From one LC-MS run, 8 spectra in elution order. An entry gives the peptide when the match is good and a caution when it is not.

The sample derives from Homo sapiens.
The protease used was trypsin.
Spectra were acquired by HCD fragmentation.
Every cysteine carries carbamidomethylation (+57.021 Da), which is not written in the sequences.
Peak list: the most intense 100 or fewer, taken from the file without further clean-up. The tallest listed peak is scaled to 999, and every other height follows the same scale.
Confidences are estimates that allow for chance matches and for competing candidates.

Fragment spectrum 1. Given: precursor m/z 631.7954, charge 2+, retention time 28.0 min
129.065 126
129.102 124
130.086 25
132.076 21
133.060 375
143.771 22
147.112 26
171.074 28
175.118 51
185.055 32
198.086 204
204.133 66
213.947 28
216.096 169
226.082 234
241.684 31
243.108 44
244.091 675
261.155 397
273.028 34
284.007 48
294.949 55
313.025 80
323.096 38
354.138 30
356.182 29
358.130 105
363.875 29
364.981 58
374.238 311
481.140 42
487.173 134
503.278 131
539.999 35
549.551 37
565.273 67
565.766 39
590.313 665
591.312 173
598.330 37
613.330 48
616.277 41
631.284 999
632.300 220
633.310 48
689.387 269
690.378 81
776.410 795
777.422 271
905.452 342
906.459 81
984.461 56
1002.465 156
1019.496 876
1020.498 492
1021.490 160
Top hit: N[Deamidated]QNESVSEIGGK (prob. 0.80) or NQ[Deamidated]NESVSEIGGK (prob. 0.20)
Protein match: Protein sel-1 homolog 3 (SEL1L3, Q68CR1)
Peak assignments for the first candidate:
* 147.112 = y1
* 204.133 = y2
* 261.155 = y3
* 374.238 = y4
* 503.278 = y5
* 590.313 = y6
* 689.387 = y7
* 776.410 = y8
* 905.452 = y9
* 1019.496 = y10
* 244.091 = b2
* 358.130 = b3
* 487.173 = b4
* 129.102 = y1-18
* 130.086 = y1-17
* 1002.465 = y10-17
* 565.273 = y11-18^2+
* 565.766 = y11-17^2+
* 226.082 = b2-18
* 216.096 = a2
* 243.108 = int. QN
* 591.312 = y6 13C
* 906.459 = y9 13C
* 1020.498 = y10 13C

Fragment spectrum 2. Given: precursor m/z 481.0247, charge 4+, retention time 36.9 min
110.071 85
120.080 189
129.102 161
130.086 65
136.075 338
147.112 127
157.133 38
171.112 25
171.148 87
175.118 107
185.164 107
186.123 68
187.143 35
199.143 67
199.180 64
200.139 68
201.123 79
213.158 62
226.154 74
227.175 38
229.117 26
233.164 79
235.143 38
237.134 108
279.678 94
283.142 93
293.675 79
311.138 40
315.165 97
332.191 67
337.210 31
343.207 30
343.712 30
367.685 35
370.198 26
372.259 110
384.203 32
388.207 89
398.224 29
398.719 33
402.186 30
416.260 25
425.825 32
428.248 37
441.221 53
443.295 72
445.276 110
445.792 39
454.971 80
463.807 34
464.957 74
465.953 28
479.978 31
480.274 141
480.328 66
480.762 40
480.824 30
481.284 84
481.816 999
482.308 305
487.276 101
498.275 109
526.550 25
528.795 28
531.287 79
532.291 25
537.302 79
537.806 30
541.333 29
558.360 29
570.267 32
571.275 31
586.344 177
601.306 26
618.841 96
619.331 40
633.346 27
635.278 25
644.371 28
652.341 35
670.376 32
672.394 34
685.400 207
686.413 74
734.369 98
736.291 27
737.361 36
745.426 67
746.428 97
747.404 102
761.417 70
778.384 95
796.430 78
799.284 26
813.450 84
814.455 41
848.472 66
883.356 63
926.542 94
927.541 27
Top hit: LHHVVVYFIQNQAPKK (prob. 0.99)
Modified residues: none
Formula: C91H141N25O21
Precursor mass error: -1.9 ppm
Protein match: Ubiquitin carboxyl-terminal hydrolase 25 (USP25, Q9UHP3)
Order not shown by the fragments: L1-H3, N11-Q12, P14-K15
Peak assignments:
* 147.112 = y1
* 372.259 = y3
* 443.295 = y4
* 685.400 = y6
* 813.450 = y7
* 926.542 = y8
* 537.302 = y9^2+
* 388.207 = b3
* 487.276 = b4
* 586.344 = b5
* 293.675 = b5^2+
* 343.207 = b6^2+
* 848.472 = b7
* 498.275 = b8^2+
* 618.841 = b10^2+
* 129.102 = y1-18
* 130.086 = y1-17
* 796.430 = y7-17
* 398.719 = y7-17^2+
* 528.795 = y9-17^2+
* 370.198 = b3-18
* 110.071 = H immonium
* 120.080 = F immonium
* 136.075 = Y immonium
* 537.806 = y9^2+ 13C
* 814.455 = y7 13C
* 927.541 = y8 13C

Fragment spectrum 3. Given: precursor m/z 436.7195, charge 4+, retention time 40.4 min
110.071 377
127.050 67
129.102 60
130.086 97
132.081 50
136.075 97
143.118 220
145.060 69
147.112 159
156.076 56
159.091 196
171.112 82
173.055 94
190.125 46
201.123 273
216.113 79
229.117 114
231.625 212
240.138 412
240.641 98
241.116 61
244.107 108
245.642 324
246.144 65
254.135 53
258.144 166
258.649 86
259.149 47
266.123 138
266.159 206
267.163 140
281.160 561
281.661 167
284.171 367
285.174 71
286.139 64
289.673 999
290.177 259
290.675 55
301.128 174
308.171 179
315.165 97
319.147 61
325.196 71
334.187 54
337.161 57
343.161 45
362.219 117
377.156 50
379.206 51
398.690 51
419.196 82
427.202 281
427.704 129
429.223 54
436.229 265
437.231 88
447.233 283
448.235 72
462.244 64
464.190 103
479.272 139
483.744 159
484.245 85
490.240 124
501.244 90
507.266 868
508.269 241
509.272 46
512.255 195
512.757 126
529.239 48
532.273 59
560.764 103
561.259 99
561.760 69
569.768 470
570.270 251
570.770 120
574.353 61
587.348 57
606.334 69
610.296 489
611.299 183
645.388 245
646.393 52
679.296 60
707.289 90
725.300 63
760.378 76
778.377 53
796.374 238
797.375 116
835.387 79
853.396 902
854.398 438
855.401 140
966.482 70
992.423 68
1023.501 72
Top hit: GLHQAVN[Deamidated]GLGWYYHK (prob. 0.99)
Modified residues: deamidation on N7
Formula: C82H114N22O21
Precursor mass error: -2.3 ppm
Protein match: Protein sel-1 homolog 3 (SEL1L3, Q68CR1)
Order not shown by the fragments: G1-L2, Q4-A5
Peak assignments:
* 147.112 = y1
* 284.171 = y2
* 447.233 = y3
* 610.296 = y4
* 796.374 = y5
* 398.690 = y5^2+
* 853.396 = y6
* 427.202 = y6^2+
* 966.482 = y7
* 483.744 = y7^2+
* 1023.501 = y8
* 512.255 = y8^2+
* 569.768 = y9^2+
* 171.112 = b2
* 308.171 = b3
* 507.266 = b5
* 254.135 = b5^2+
* 606.334 = b6
* 778.377 = b8
* 129.102 = y1-18
* 130.086 = y1-17
* 266.159 = y2-18
* 429.223 = y3-18
* 561.259 = y9-17^2+
* 490.240 = b5-17
* 760.378 = b8-18
* 143.118 = a2
* 479.272 = a5
* 145.060 = int. N[Deamidated]G-28
* 173.055 = int. N[Deamidated]G
* 216.113 = int. GW-28
* 244.107 = int. GW
* 266.123 = int. HQ
* 286.139 = int. AVN[Deamidated]
* 301.128 = int. YH
* 337.161 = int. HQA
* 343.161 = int. AVN[Deamidated]G
* 379.206 = int. LHQ
* 436.229 = int. HQAV
* 464.190 = int. YYH
* 110.071 = H immonium
* 136.075 = Y immonium
* 159.091 = W immonium
* 285.174 = y2 13C
* 427.704 = y6^2+ 13C
* 437.231 = int. HQAV 13C
* 448.235 = y3 13C
* 484.245 = y7^2+ 13C
* 508.269 = b5 13C
* 509.272 = b5 13C2
* 512.757 = y8^2+ 13C
* 561.760 = y9-17^2+ 13C
* 570.270 = y9^2+ 13C
* 570.770 = y9^2+ 13C2
* 611.299 = y4 13C
* 797.375 = y5 13C
* 854.398 = y6 13C
* 855.401 = y6 13C2

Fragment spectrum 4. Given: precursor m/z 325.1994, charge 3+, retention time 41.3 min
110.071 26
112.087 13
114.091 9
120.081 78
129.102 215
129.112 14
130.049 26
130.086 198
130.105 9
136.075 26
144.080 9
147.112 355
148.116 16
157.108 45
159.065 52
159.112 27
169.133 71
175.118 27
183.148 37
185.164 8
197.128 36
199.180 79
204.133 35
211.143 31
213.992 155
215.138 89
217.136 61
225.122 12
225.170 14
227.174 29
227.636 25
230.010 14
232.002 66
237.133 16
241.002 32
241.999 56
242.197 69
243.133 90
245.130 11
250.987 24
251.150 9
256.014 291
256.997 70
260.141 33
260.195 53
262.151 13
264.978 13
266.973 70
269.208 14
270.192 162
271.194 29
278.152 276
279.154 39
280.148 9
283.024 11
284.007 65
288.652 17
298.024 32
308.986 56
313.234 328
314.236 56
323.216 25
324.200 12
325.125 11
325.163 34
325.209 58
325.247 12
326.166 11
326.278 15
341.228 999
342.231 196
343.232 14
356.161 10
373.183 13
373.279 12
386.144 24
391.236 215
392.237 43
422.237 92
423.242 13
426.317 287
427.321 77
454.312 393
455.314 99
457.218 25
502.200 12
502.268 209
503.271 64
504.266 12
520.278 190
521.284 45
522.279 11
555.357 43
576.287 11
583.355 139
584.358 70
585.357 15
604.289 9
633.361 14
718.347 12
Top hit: RLALELMK (prob. 0.99)
Modified residues: none
Formula: C43H80N12O11S
Precursor mass error: -2.7 ppm
Protein match: Protein sel-1 homolog 3 (SEL1L3, Q68CR1)
Order not shown by the fragments: R1-L2
Peak assignments:
* 147.112 = y1
* 278.152 = y2
* 391.236 = y3
* 520.278 = y4
* 633.361 = y5
* 270.192 = b2
* 341.228 = b3
* 454.312 = b4
* 583.355 = b5
* 129.102 = y1-18
* 130.086 = y1-17
* 260.141 = y2-18
* 502.268 = y4-18
* 323.216 = b3-18
* 129.112 = a1
* 242.197 = a2
* 313.234 = a3
* 426.317 = a4
* 555.357 = a5
* 215.138 = int. LE-28
* 217.136 = int. LM-28
* 225.122 = int. LE-18
* 243.133 = int. LE
* 245.130 = int. LM
* 112.087 = R-17 immonium
* 148.116 = y1 13C
* 271.194 = b2 13C
* 279.154 = y2 13C
* 314.236 = a3 13C
* 342.231 = b3 13C
* 343.232 = b3 13C2
* 392.237 = y3 13C
* 427.321 = a4 13C
* 455.314 = b4 13C
* 503.271 = y4-18 13C
* 521.284 = y4 13C
* 584.358 = b5 13C
* 585.357 = b5 13C2

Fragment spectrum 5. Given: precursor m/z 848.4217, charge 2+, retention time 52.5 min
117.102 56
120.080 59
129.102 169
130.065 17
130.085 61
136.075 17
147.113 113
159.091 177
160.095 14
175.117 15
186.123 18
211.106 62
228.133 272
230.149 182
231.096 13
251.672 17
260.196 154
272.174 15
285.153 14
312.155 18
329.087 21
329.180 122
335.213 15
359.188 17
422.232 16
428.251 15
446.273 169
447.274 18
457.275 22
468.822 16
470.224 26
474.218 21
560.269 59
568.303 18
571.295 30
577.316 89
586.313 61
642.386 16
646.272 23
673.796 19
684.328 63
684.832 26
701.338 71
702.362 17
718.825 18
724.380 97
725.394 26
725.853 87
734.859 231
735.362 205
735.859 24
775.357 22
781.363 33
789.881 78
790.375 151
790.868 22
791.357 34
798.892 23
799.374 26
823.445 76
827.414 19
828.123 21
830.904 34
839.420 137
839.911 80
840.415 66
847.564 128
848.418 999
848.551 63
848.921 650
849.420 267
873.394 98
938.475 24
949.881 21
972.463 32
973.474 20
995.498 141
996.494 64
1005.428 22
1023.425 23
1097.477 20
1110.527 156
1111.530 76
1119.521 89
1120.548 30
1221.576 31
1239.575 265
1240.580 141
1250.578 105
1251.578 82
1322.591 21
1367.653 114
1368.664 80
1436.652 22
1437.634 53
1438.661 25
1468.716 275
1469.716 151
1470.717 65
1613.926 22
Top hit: VQTKEDGDVFMWLK (prob. 0.99)
Modified residues: none
Formula: C77H118N18O23S
Precursor mass error: -2.9 ppm
Protein match: Protein sel-1 homolog 3 (SEL1L3, Q68CR1)
Order not shown by the fragments: none
Peak assignments:
* 147.113 = y1
* 260.196 = y2
* 446.273 = y3
* 577.316 = y4
* 724.380 = y5
* 823.445 = y6
* 938.475 = y7
* 995.498 = y8
* 1110.527 = y9
* 1239.575 = y10
* 1367.653 = y11
* 684.328 = y11^2+
* 1468.716 = y12
* 734.859 = y12^2+
* 798.892 = y13^2+
* 228.133 = b2
* 329.180 = b3
* 457.275 = b4
* 586.313 = b5
* 701.338 = b6
* 873.394 = b8
* 972.463 = b9
* 1119.521 = b10
* 560.269 = b10^2+
* 1250.578 = b11
* 1436.652 = b12
* 718.825 = b12^2+
* 775.357 = b13^2+
* 129.102 = y1-18
* 130.085 = y1-17
* 1221.576 = y10-18
* 725.853 = y12-18^2+
* 789.881 = y13-18^2+
* 790.375 = y13-17^2+
* 211.106 = b2-17
* 312.155 = b3-17
* 568.303 = b5-18
* 839.420 = prec-18^2+
* 839.911 = prec-17^2+
* 848.418 = prec^2+
* 230.149 = int. TK
* 359.188 = int. TKE
* 474.218 = int. TKED
* 120.080 = F immonium
* 159.091 = W immonium
* 160.095 = W immonium 13C
* 447.274 = y3 13C
* 684.832 = y11^2+ 13C
* 735.362 = y12^2+ 13C
* 735.859 = y12^2+ 13C2
* 840.415 = prec-17^2+ 13C
* 848.921 = prec^2+ 13C
* 849.420 = prec^2+ 13C2
* 973.474 = b9 13C
* 996.494 = y8 13C
* 1111.530 = y9 13C
* 1240.580 = y10 13C
* 1251.578 = b11 13C
* 1368.664 = y11 13C
* 1469.716 = y12 13C
* 1470.717 = y12 13C2

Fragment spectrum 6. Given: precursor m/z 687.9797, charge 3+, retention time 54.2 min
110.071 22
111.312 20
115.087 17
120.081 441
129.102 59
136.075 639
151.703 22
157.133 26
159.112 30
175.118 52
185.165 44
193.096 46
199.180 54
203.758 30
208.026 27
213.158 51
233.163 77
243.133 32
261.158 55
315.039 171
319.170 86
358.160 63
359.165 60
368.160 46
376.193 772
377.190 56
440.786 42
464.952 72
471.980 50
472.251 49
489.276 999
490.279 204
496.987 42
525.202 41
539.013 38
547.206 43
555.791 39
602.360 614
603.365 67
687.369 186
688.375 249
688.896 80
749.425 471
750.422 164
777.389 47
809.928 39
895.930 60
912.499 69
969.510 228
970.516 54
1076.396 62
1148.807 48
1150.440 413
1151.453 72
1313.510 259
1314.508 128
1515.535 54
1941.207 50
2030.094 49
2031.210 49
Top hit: EDFHYNDTAGYFIIGGSR (prob. 0.90)
Modified residues: none
Formula: C93H128N24O30
Precursor mass error: -2.7 ppm
Protein match: Protein sel-1 homolog 3 (SEL1L3, Q68CR1)
Order not shown by the fragments: E1-A9, G16-S17
Peak assignments:
* 175.118 = y1
* 319.170 = y3
* 376.193 = y4
* 489.276 = y5
* 602.360 = y6
* 749.425 = y7
* 912.499 = y8
* 969.510 = y9
* 1150.440 = b10
* 1313.510 = b11
* 472.251 = y5-17
* 1076.396 = b9-17
* 233.163 = int. FI-28
* 261.158 = int. FI
* 368.160 = int. GYF
* 110.071 = H immonium
* 120.081 = F immonium
* 136.075 = Y immonium
* 490.279 = y5 13C
* 603.365 = y6 13C
* 750.422 = y7 13C
* 970.516 = y9 13C
* 1314.508 = b11 13C

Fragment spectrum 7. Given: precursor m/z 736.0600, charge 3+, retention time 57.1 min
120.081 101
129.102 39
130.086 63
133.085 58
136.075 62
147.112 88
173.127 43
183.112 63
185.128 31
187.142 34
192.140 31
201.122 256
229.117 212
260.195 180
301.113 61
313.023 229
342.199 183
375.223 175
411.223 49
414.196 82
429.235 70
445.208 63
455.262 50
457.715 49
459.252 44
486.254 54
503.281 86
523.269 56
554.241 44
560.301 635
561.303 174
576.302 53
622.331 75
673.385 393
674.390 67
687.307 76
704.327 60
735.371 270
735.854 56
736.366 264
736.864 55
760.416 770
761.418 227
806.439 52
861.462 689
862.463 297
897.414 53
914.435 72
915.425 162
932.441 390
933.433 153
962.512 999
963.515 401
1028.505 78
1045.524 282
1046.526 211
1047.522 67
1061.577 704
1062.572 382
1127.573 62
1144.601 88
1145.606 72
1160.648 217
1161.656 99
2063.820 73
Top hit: LDISFNGGQIVVTTSIGQDLK with an M+1 precursor (prob. 0.90)
Modified residues: none
Formula: C97H161N25O33
Protein match: Protein sel-1 homolog 3 (SEL1L3, Q68CR1)
Order not shown by the fragments: L1-D2, N6-Q9
Peak assignments:
* 147.112 = y1
* 260.195 = y2
* 375.223 = y3
* 503.281 = y4
* 560.301 = y5
* 673.385 = y6
* 760.416 = y7
* 861.462 = y8
* 962.512 = y9
* 1061.577 = y10
* 1160.648 = y11
* 229.117 = b2
* 342.199 = b3
* 429.235 = b4
* 576.302 = b5
* 932.441 = b9
* 1045.524 = b10
* 1144.601 = b11
* 129.102 = y1-18
* 130.086 = y1-17
* 486.254 = y4-17
* 806.439 = y16-18^2+
* 411.223 = b4-18
* 914.435 = b9-18
* 915.425 = b9-17
* 1028.505 = b10-17
* 1127.573 = b11-17
* 201.122 = a2
* 301.113 = int. GQD
* 414.196 = int. IGQD
* 120.081 = F immonium
* 561.303 = y5 13C
* 674.390 = y6 13C
* 761.418 = y7 13C
* 862.463 = y8 13C
* 963.515 = y9 13C
* 1046.526 = b10 13C
* 1047.522 = b10 13C2
* 1062.572 = y10 13C
* 1145.606 = b11 13C
* 1161.656 = y11 13C

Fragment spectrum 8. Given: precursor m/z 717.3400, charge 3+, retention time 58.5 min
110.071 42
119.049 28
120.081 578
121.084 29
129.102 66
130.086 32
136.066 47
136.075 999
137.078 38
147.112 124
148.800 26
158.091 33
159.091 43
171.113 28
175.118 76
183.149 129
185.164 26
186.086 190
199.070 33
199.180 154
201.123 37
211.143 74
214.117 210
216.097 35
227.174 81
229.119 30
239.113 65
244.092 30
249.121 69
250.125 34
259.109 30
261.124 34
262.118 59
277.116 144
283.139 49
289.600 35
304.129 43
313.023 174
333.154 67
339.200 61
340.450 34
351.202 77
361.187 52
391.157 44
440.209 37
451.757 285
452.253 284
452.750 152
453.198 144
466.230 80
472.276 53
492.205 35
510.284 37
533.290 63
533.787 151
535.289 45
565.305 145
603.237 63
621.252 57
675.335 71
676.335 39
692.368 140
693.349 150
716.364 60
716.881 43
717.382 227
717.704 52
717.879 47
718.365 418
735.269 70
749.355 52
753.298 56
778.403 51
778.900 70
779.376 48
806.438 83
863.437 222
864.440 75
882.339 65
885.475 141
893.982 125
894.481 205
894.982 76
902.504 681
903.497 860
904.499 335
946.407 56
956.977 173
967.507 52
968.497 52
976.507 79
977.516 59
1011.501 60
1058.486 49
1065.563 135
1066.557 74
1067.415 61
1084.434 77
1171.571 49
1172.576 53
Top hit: FENTEMFGQYPLQVNGFK with an M+1 precursor (prob. 0.50) or FENTEMFGQYPLQVN[Deamidated]GFK (prob. 0.35)
Protein match: Ubiquitin carboxyl-terminal hydrolase 25 (USP25, Q9UHP3)
Peak assignments for the first candidate:
* 147.112 = y1
* 351.202 = y3
* 692.368 = y6
* 902.504 = y8
* 451.757 = y8^2+
* 1065.563 = y9
* 533.290 = y9^2+
* 277.116 = b2
* 391.157 = b3
* 492.205 = b4
* 621.252 = b5
* 1084.434 = b9
* 129.102 = y1-18
* 130.086 = y1-17
* 675.335 = y6-17
* 885.475 = y8-17
* 259.109 = b2-18
* 603.237 = b5-18
* 735.269 = b6-17
* 882.339 = b7-17
* 1067.415 = b9-17
* 249.121 = a2
* 158.091 = int. GQ-28
* 183.149 = int. PL-28
* 186.086 = int. GQ
* 211.143 = int. PL
* 214.117 = int. VN
* 216.097 = int. NT
* 244.092 = int. EN
* 261.124 = int. YP
* 333.154 = int. FGQ
* 339.200 = int. PLQ
* 120.081 = F immonium
* 136.075 = Y immonium
* 121.084 = F immonium 13C
* 137.078 = Y immonium 13C
* 533.787 = y9^2+ 13C
* 676.335 = y6-17 13C